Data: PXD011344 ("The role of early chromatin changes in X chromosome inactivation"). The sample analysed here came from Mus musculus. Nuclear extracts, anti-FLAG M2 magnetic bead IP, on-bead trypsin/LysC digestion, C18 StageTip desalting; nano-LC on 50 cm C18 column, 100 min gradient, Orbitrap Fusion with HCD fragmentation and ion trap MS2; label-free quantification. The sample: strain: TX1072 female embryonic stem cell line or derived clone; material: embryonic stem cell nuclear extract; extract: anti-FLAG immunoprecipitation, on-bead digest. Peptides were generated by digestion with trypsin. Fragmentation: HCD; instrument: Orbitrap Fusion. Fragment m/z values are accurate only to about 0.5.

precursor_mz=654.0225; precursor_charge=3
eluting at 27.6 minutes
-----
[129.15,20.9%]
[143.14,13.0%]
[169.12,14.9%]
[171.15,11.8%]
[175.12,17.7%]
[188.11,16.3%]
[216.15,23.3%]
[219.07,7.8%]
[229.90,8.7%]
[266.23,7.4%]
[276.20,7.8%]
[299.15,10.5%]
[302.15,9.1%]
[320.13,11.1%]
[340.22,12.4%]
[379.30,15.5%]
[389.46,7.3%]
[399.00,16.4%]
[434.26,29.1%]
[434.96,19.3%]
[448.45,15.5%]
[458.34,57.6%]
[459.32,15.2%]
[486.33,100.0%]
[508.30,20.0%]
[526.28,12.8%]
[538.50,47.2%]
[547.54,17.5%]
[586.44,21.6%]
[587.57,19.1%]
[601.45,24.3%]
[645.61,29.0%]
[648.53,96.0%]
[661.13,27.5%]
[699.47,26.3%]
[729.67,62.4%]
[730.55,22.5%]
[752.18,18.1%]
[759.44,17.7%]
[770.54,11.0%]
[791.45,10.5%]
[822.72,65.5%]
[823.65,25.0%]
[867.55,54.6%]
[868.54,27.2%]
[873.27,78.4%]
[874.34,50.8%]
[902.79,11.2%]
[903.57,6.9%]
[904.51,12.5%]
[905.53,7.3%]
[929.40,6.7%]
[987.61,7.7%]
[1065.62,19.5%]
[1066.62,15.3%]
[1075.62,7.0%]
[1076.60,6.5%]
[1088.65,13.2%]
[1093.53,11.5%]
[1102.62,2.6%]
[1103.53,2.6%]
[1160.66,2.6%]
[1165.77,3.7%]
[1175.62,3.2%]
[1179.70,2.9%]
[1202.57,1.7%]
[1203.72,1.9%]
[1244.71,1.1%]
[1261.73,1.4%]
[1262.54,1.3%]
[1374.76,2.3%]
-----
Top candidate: NTTWHRVPTPALQPVSR (almost certain, 99%)
Calculated monoisotopic mass: 1959.0439 Da; Precursor mass error: +0.9 ppm; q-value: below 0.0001; From protein: Signal-induced proliferation-associated 1-like protein 2 (Sipa1l2, Q80TE4); Precursor neutral mass: 1959.046 Da; Residues the ladder does not order: N1-T2, P8-T9, P14-S16
Peak labels: y1 at 175.12 | a2 at 188.11 | b2 at 216.15 | y4++ at 229.90 | b3-H2O at 299.15 | b6++ at 399.00 | y8++ at 434.26 | b7++ at 448.45 | y4 at 458.34 | y4 13C at 459.32 | b4-NH3 or y13+++ at 486.33 | b9-H2O++ at 538.50 | b9++ at 547.54 | y5 at 586.44 | y12++ at 661.13 | y6 at 699.47 | y13++ at 729.67 | b13++ at 752.18 | y7 at 770.54 | b14-H2O++ at 791.45 | y14++ at 822.72 | y8 at 867.55 | y8 13C at 868.54 | y15++ at 873.27 | y10 at 1065.62 | y10 13C at 1066.62 | b9-H2O at 1075.62 | b9 at 1093.53 | b11-NH3 at 1244.71 | b11 at 1261.73 | b11 13C at 1262.54 | b12 at 1374.76